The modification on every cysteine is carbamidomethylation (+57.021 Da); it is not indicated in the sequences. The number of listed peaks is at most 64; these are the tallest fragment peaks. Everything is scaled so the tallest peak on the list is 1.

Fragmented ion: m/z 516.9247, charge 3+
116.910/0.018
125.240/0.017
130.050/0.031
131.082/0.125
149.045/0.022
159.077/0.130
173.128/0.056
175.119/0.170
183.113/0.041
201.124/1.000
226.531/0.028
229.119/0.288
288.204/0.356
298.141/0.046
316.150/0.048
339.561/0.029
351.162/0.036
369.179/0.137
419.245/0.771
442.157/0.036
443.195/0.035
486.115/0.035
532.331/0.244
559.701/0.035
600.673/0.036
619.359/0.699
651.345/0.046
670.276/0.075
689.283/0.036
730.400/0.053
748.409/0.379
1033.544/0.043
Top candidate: DLSAEN[+0.9840]GLESLMLR (0.99)
Elemental formula: C64H109N17O25S; Share of listed intensity explained: 89%; Cleavages seen: 9 of 13; From protein: Carboxypeptidase D (CPD, O75976); Residues: 908-921; Precursor neutral mass: 1547.752 Da; Residues the ladder does not order: D1-L2, A4-E5, N6-L8
Peak labels:
  131.08 int SA-CO
  159.08 int SA
  175.12 y1
  201.12 a2
  229.12 b2
  288.20 y2
  298.14 b3-H2O
  316.15 b3
  369.18 b4-H2O
  419.25 y3
  532.33 y4
  619.36 y5
  670.28 b7-H2O
  730.40 y6-H2O
  748.41 y6
  1033.54 y9

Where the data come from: The sample was sourced from Homo sapiens. Enzymatic digestion was performed using trypsin. Fragmentation | HCD.